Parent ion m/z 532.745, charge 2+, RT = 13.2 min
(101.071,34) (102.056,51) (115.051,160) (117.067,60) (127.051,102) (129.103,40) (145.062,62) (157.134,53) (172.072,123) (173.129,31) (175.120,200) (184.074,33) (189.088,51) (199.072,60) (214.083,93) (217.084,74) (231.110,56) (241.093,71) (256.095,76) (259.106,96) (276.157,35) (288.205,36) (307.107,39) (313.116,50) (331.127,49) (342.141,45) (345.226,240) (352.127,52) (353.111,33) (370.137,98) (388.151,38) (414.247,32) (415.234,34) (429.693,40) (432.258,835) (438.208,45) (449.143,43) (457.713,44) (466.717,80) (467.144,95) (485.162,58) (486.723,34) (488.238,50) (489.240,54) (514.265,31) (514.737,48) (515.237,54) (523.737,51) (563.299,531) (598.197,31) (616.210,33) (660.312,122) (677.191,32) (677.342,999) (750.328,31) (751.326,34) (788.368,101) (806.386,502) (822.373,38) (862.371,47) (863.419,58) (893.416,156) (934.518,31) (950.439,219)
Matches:
1. GGGSENMSGLR [90%]
2. GGGSENMSGIR [5%]
These differ only by I and L, which have the same mass.
PTMs: none | Formula: C40H69N15O17S | Monoisotopic mass: 1063.4717 Da | Explained intensity: 80% | Bond coverage: 9 of 10 | Residues whose order the peaks leave open: none
Interpreted peaks (best match): 175.120 is y1 | 288.205 is y2 | 345.226 is y3 | 432.258 is y4 | 563.299 is y5 | 677.342 is y6 | 806.386 is y7 | 893.416 is y8 | 950.439 is y9 | 115.051 is b2 | 172.072 is b3 | 259.106 is b4 | 388.151 is b5 | 414.247 is y4-H2O | 415.234 is y4-NH3 | 660.312 is y6-NH3 | 788.368 is y7-H2O | 438.208 is y8-H2O++ | 466.717 is y9-H2O++ | 241.093 is b4-H2O | 370.137 is b5-H2O | 485.162 is b6-NH3 | 616.210 is b7-NH3 | 231.110 is a4 | 523.737 is p-H2O++ | 117.067 is int. GS-CO | 127.051 is int. GS-H2O | 145.062 is int. GS | 189.088 is int. SE-CO | 199.072 is int. SE-H2O | 217.084 is int. SE | 313.116 is int. SEN-H2O | 331.127 is int. SEN | 102.056 is imm. E

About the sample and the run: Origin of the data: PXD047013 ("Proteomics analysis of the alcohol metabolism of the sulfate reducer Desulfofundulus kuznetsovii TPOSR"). The sample was obtained from Desulfofundulus sp. TPOSR. Sample details: strain: TPOSR (DSM 110707); genome: GCF_011393055.1; material: cells; treatment: lactate (20 mM) as electron donor; time: mid-exponential phase. Enzyme used for proteolysis: trypsin. The instrument in this experiment was Orbitrap Exploris 480; ions were fragmented by HCD.